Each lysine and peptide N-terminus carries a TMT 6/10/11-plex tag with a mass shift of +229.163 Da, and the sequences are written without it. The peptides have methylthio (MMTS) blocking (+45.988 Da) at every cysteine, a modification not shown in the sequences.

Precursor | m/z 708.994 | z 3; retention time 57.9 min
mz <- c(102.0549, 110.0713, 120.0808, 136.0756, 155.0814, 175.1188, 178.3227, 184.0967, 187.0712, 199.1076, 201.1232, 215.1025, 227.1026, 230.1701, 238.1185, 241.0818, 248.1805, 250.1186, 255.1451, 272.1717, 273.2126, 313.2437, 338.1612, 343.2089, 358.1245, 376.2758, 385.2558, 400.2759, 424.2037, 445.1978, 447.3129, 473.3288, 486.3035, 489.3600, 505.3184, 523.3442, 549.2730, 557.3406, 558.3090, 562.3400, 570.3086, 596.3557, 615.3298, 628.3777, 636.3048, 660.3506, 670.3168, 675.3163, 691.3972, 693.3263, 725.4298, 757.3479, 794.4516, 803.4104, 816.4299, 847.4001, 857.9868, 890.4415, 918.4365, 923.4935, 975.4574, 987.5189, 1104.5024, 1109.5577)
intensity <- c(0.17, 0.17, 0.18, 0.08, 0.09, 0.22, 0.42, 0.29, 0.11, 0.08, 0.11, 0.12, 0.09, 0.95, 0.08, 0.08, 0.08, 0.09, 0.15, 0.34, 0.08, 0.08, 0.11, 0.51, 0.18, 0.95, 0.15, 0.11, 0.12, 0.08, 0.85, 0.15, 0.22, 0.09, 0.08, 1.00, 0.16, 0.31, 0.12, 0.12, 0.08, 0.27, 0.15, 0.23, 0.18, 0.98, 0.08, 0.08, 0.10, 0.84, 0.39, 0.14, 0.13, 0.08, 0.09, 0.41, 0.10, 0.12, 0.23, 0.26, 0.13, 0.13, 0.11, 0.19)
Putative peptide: GLCSGPGAGEES(+79.97)PAATLPR
Assignment confidence: 99%
PTMs: phosphorylation on S12; Molecular formula: C82[13C]4H143N23[15N]O32PS2; Theoretical neutral mass: 2123.9584 Da; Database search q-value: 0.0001; Species: Mus musculus; Neutral mass: 2123.960 Da; Order not shown by the fragments: G1-L2, P6-G7, E11-S12
Interpreted peaks: 102.0549 -> immonium E, 175.1188 -> y1, 230.1701 -> whole tag, 255.1451 -> y2-17, 272.1717 -> y2, 385.2558 -> y3, 400.2759 -> b2, 486.3035 -> y4, 549.2730 -> b3, 557.3406 -> y5, 628.3777 -> y6, 636.3048 -> b4, 675.3163 -> b5-18, 693.3263 -> b5, 725.4298 -> y7, 794.4516 -> y8-98, 847.4001 -> b7, 890.4415 -> a8, 918.4365 -> b8, 923.4935 -> y9-98, 975.4574 -> b9, 1104.5024 -> b10, 1109.5577 -> y11-98

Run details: Species sampled: Mus musculus. Experimental condition: strain: C57BL/6J; material: quadriceps muscle; extract: TiO2 phosphopeptide enrichment (acetyl-lysine flow-through); sex: male; mixed groups: young, aged, aged + Corylin, pooled reference. Proteins were proteolysed with trypsin. The mass spectrometer was Orbitrap Fusion Lumos.